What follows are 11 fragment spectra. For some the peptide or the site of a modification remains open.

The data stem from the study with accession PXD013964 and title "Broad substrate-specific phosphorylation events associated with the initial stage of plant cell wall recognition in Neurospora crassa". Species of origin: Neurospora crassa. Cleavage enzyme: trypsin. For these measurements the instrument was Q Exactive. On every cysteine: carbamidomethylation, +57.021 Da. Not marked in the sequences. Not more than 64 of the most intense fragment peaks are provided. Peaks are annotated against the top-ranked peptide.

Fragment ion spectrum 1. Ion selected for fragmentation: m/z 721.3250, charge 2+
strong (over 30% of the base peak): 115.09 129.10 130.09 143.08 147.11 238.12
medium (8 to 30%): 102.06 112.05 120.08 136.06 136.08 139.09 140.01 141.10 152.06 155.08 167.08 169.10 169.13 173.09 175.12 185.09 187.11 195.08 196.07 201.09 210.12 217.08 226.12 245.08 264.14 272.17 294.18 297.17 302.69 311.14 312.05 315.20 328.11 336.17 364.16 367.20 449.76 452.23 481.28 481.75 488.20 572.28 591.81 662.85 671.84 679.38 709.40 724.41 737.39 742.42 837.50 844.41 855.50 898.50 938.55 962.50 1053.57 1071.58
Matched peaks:
| m/z | ion |
|---|---|
| 147.11 | y1 +K |
| 737.39 | y7 |
| 962.50 | y9 +PQ |
| 481.75 | y9^2 |
| 312.05 | b3 +GSS[Phospho] |
| 129.10 | y1-18 |
| 130.09 | y1-17 |
| 898.50 | y9-64 |
| 449.76 | y9-64^2 |
| 311.14 | b4-98 |
Ranking:
* GSS[Phospho]PAPQSTLM[Oxidation]AAK (prob. 85%)
* GS[Phospho]SPAPQSTLM[Oxidation]AAK (prob. 5%)
The fragments leave the site open.
PTMs: phosphorylation on S3 and oxidation on M11 | Mass error: +2.4 ppm | Bond coverage: 4 of 13

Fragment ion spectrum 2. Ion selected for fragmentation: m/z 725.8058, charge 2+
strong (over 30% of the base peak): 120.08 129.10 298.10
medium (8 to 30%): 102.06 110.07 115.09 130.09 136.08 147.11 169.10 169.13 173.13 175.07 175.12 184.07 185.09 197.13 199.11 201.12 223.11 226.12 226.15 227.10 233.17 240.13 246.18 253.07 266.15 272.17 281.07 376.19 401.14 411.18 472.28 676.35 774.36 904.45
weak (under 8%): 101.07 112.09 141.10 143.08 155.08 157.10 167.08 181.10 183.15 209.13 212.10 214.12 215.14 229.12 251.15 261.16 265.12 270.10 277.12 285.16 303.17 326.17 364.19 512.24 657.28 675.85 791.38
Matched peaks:
| m/z | ion |
|---|---|
| 401.14 | y3 +KS[Phospho]S |
| 298.10 | b2 +CH |
| 411.18 | b3 +L |
| 774.36 | b6 +TYV |
| 175.07 | y2-98 |
| 303.17 | y3-98 |
| 657.28 | b5-18 |
| 270.10 | a2 |
| 376.19 | internal-VFE |
| 102.06 | immonium E |
| 110.07 | immonium H |
| 120.08 | immonium F |
| 136.08 | immonium Y |
Ranking:
* CHLTYVFEKS[Phospho]S (prob. 60%)
* CHLTYVFEKSS[Phospho] (prob. 35%)
The fragments leave the site open.

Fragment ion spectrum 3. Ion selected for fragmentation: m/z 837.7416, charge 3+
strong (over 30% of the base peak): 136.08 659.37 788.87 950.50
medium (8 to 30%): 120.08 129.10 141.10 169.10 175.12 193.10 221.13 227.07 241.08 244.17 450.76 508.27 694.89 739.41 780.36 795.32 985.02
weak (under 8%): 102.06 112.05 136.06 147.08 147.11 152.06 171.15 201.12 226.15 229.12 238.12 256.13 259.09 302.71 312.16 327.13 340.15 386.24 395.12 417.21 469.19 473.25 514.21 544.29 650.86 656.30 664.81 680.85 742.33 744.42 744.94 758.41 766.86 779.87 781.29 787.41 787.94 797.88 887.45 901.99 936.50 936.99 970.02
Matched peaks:
| m/z | ion |
|---|---|
| 175.12 | y1 +R |
| 659.37 | y11^2 |
| 694.89 | y12^2 +A |
| 744.42 | y13^2 +V |
| 787.94 | y14^2 +S |
| 901.99 | y17^2 +GGN |
| 650.86 | y11-17^2 |
| 936.50 | y18-98^2 |
| 985.02 | y19-98^2 |
| 136.08 | immonium Y |
Ranking:
* [Gln->pyro-Glu]-QLGYPS[Phospho]GGNSVAPPRPTQPLQQR (prob. 90%)
PTMs: cyclisation to pyroglutamate on the N-terminus and phosphorylation on S6 | Mass error: -1.5 ppm | Bond coverage: 6 of 22

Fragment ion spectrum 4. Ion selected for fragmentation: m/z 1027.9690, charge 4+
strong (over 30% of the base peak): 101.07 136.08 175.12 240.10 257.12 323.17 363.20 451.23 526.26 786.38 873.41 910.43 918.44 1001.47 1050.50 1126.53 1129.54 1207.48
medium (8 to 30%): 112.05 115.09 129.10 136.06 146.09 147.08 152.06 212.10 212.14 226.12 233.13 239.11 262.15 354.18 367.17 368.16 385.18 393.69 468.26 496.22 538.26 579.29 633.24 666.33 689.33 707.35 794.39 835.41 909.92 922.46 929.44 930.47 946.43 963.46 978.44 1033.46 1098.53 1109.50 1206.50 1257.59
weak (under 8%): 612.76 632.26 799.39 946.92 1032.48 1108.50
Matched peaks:
| m/z | ion |
|---|---|
| 175.12 | y1 +R |
| 262.15 | y2 +S |
| 363.20 | y3 +T |
| 526.26 | y4 +Y |
| 689.33 | y5 +Y |
| 786.38 | y6 +P |
| 393.69 | y6^2 |
| 873.41 | y7 +S |
| 1001.47 | y8 +Q |
| 1129.54 | y9 +Q |
| 1257.59 | y10 +Q |
| 918.44 | y15^2 |
| 612.76 | b10^2 |
| 385.18 | y6-17^2 |
| 909.92 | y15-17^2 |
| 632.26 | b5-18 |
| 633.24 | b5-17 |
| 1126.53 | b10-98 |
| 1206.50 | b10-18 |
| 1207.48 | b10-17 |
| 101.07 | a1 |
| 212.10 | internal-PN |
| 226.12 | internal-PQ |
| 257.12 | internal-QQ |
| 323.17 | internal-PPQ |
| 354.18 | internal-QQP |
| 451.23 | internal-QQPP |
| 538.26 | internal-PPQSQ |
| 579.29 | internal-PPQQQ |
| 666.33 | internal-PPQSQQ |
| 707.35 | internal-PPQQQQ |
| 136.08 | immonium Y |
| 910.43 | y15-17^2 isotope |
Ranking:
* QS[Phospho]PTRPNEYAPPQSQQQQQPPQQQQQQSPYYTSR (prob. 80%)
* QSPT[Phospho]RPNEYAPPQSQQQQQPPQQQQQQSPYYTSR (prob. 10%)
The fragments leave the site open.

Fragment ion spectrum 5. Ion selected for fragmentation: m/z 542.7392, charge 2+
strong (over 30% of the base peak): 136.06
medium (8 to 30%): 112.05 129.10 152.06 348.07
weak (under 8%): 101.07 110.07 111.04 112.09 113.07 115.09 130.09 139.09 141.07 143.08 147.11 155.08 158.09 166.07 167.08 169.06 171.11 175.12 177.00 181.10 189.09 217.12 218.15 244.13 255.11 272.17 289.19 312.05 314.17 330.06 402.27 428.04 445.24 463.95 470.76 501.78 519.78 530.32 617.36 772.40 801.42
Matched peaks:
| m/z | ion |
|---|---|
| 147.11 | y1 +K |
| 218.15 | y2 +A |
| 289.19 | y3 +A |
| 402.27 | y4 +L |
| 617.36 | y6 +SQ |
| 129.10 | y1-18 |
| 130.09 | y1-17 |
| 801.42 | y8-98 |
| 169.06 | b2-17 |
| 255.11 | b3-98 |
| 158.09 | a2 |
| 101.07 | immonium Q |
Ranking:
* NAS[Phospho]DSQLAAK (prob. 90%)
PTMs: phosphorylation on S3 | Mass error: +3.8 ppm | Bond coverage: 5 of 9

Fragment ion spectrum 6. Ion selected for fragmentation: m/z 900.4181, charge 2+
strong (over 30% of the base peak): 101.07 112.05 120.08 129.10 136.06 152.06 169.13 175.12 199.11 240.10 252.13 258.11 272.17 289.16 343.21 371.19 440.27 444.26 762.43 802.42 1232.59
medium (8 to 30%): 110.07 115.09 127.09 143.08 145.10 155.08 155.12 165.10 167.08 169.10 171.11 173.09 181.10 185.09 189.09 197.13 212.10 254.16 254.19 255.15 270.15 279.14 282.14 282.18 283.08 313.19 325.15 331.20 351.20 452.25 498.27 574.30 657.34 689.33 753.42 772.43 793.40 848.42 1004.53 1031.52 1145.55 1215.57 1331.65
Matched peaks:
| m/z | ion |
|---|---|
| 175.12 | y1 +R |
| 343.21 | y3 +PA |
| 444.26 | y4 +T |
| 772.43 | y7 +NTI |
| 1031.52 | y10 +GSD |
| 1145.55 | y11 +N |
| 1232.59 | y12 +S |
| 1331.65 | y13 +V |
| 189.09 | b2 +TS |
| 1215.57 | y12-17 |
| 258.11 | b3-98 |
| 371.19 | b4-98 |
| 252.13 | internal-TPA-18 |
| 270.15 | internal-TPA |
Ranking:
* TSS[Phospho]LVSNGSDNTITPAR (prob. 80%)
* TS[Phospho]SLVSNGSDNTITPAR (prob. 5%)
The fragments leave the site open.

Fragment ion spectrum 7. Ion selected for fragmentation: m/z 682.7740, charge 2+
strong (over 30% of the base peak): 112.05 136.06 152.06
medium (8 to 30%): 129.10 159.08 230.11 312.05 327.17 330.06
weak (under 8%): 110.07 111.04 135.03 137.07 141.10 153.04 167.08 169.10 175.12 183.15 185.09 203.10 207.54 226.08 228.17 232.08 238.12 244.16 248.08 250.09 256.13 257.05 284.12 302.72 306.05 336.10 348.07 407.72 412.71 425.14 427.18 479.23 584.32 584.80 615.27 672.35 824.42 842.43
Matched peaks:
| m/z | ion |
|---|---|
| 257.05 | y2 +S[Phospho]A |
| 425.14 | y4 +PA |
| 228.17 | b2 +KV |
| 672.35 | b6 |
| 159.08 | y2-98 |
| 230.11 | y3-98 |
| 327.17 | y4-98 |
| 842.43 | b8-98 |
Ranking:
* KVEESVS[Phospho]TPAS[Phospho]A (prob. 50%)
* KVEESVST[Phospho]PAS[Phospho]A (prob. 35%)
The fragments leave the site open.

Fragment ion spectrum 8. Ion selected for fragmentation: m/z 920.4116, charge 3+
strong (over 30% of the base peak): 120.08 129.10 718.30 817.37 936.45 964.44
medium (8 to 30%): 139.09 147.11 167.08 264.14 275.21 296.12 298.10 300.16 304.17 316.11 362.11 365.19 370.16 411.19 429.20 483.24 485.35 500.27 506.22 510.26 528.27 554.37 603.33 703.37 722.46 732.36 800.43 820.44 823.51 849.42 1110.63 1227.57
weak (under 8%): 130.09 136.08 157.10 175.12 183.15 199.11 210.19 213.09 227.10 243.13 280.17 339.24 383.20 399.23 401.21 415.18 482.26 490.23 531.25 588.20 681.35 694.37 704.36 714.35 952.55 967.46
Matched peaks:
| m/z | ion |
|---|---|
| 147.11 | y1 +K |
| 275.21 | y2 +K |
| 485.35 | y4 +PL |
| 820.44 | y7 +PAS[Phospho] |
| 506.22 | b4 |
| 718.30 | b6 +PD |
| 817.37 | b7 +V |
| 964.44 | b8 +F |
| 531.25 | b9^2 +P |
| 129.10 | y1-18 |
| 130.09 | y1-17 |
| 554.37 | y5-98 |
| 722.46 | y7-98 |
| 823.51 | y8-98 |
| 952.55 | y9-98 |
| 1110.63 | y11-98 |
| 849.42 | y16-98^2 |
| 1227.57 | b11-98 |
| 936.45 | a8 |
| 199.11 | internal-TP |
| 213.09 | internal-PD |
| 227.10 | internal-PE |
| 339.24 | internal-PLK |
| 362.11 | internal-PPS[Phospho] |
| 120.08 | immonium F |
Ranking:
* MMSRPDVFPPS[Phospho]PESAETPAS[Phospho]PLKK (prob. 90%)
* MMSRPDVFPPSPES[Phospho]AETPAS[Phospho]PLKK (prob. 5%)
The fragments leave the site open.
PTMs: phosphorylation on S11 and phosphorylation on S20 | Mass error: -0.7 ppm | Bond coverage: 9 of 23

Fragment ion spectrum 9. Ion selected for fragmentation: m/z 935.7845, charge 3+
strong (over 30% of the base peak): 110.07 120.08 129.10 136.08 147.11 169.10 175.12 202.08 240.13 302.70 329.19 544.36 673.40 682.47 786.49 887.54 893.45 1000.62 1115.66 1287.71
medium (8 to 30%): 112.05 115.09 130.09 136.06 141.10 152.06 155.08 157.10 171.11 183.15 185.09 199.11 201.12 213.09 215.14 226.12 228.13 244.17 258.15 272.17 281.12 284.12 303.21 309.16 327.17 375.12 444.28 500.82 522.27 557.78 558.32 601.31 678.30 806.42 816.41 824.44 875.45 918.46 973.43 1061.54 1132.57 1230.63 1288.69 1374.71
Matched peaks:
| m/z | ion |
|---|---|
| 147.11 | y1 +K |
| 303.21 | y2 +R |
| 544.36 | y4 +QL |
| 673.40 | y5 +E |
| 786.49 | y6 +I |
| 887.54 | y7 +T |
| 444.28 | y7^2 |
| 1000.62 | y8 +L |
| 500.82 | y8^2 |
| 1115.66 | y9 +D |
| 558.32 | y9^2 |
| 1287.71 | y11 +GD |
| 1374.71 | y12 +S |
| 157.10 | b2 +VG |
| 258.15 | b3 +T |
| 678.30 | b6 +S[Phospho]PR |
| 130.09 | y1-17 |
| 240.13 | b3-18 |
| 327.17 | b4-98 |
| 806.42 | b8-98 |
| 893.45 | b9-98 |
| 973.43 | b9-18 |
| 1061.54 | b11-98 |
| 1132.57 | b12-98 |
| 129.10 | a2 |
| 141.10 | internal-PA-28 |
| 169.10 | internal-PA |
| 185.09 | internal-SP |
| 202.08 | internal-SN |
| 215.14 | internal-LT |
| 375.12 | internal-SGDD |
Ranking:
* VGTS[Phospho]PRPESPAASNSGDDLTIEQLRK (prob. 70%)
* VGTSPRPES[Phospho]PAASNSGDDLTIEQLRK (prob. 25%)
The fragments leave the site open.

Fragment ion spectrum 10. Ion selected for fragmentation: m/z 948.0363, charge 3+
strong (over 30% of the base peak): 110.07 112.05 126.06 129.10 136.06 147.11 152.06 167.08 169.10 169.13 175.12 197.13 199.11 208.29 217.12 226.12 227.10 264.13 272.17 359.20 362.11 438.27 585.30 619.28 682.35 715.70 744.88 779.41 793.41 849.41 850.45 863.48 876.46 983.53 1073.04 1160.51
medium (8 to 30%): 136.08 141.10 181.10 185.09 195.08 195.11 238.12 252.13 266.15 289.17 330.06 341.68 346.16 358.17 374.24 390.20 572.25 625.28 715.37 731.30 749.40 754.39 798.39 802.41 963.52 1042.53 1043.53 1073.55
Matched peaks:
| m/z | ion |
|---|---|
| 175.12 | y1 +R |
| 359.20 | y3 +PS |
| 585.30 | y5 +PE |
| 682.35 | y6 +P |
| 341.68 | y6^2 |
| 779.41 | y7 +P |
| 390.20 | y7^2 |
| 876.46 | y8 +P |
| 619.28 | y11^2 +PPS[Phospho] |
| 731.30 | b6 |
| 1042.53 | y10-98 |
| 169.10 | b2-18 |
| 362.11 | internal-PPS[Phospho] |
| 110.07 | immonium H |
| 136.08 | immonium Y |
Ranking:
* SVEHDYYDDGQS[Phospho]EPPS[Phospho]PPPPEPSR (prob. 45%)
* SVEHDYY[Phospho]DDGQSEPPS[Phospho]PPPPEPSR (prob. 35%)
* S[Phospho]VEHDYYDDGQSEPPS[Phospho]PPPPEPSR (prob. 10%)
The fragments leave the site open.

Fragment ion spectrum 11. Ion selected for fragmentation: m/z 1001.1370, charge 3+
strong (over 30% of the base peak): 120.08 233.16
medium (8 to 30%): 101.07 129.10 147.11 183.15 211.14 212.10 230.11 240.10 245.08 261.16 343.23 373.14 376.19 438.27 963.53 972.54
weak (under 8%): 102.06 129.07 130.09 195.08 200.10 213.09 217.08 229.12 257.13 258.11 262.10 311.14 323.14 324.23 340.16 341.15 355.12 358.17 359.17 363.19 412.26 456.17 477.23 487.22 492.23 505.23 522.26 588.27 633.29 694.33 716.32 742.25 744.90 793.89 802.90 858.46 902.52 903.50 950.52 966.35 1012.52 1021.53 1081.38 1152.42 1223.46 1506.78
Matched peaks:
| m/z | ion |
|---|---|
| 147.11 | y1 +K |
| 343.23 | y3 +PV |
| 694.33 | y6 +PSS[Phospho] |
| 261.16 | b2 +FL |
| 376.19 | b3 +D |
| 505.23 | b4 +E |
| 633.29 | b5 +Q |
| 129.10 | y1-18 |
| 130.09 | y1-17 |
| 412.26 | y4-98 |
| 492.23 | y4-18 |
| 802.90 | y14-98^2 |
| 1021.53 | y18-98^2 |
| 487.22 | b4-18 |
| 716.32 | b6-18 |
| 233.16 | a2 |
| 477.23 | a4 |
| 183.15 | internal-PI-28 |
| 211.14 | internal-PI |
| 212.10 | internal-NP |
| 217.08 | internal-DE-28 |
| 229.12 | internal-LD |
| 230.11 | internal-QT |
| 240.10 | internal-EQ-18 |
| 245.08 | internal-DE |
| 258.11 | internal-EQ |
| 323.14 | internal-NPE-18 |
| 324.23 | internal-PIL |
| 341.15 | internal-NPE |
| 355.12 | internal-DEQ-18 |
| 373.14 | internal-DEQ |
| 438.27 | internal-PILN |
| 101.07 | immonium Q |
| 102.06 | immonium E |
| 120.08 | immonium F |
Ranking:
* FLDEQTQPILNPETEKTS[Phospho]RPSS[Phospho]PVK (prob. 30%)
* FLDEQTQPILNPETEKT[Phospho]SRPSS[Phospho]PVK (prob. 25%)
* FLDEQTQPILNPET[Phospho]EKTSRPSS[Phospho]PVK (prob. 10%)
* FLDEQTQPILNPETEKTSRPS[Phospho]S[Phospho]PVK (prob. 5%)
The fragments leave the site open.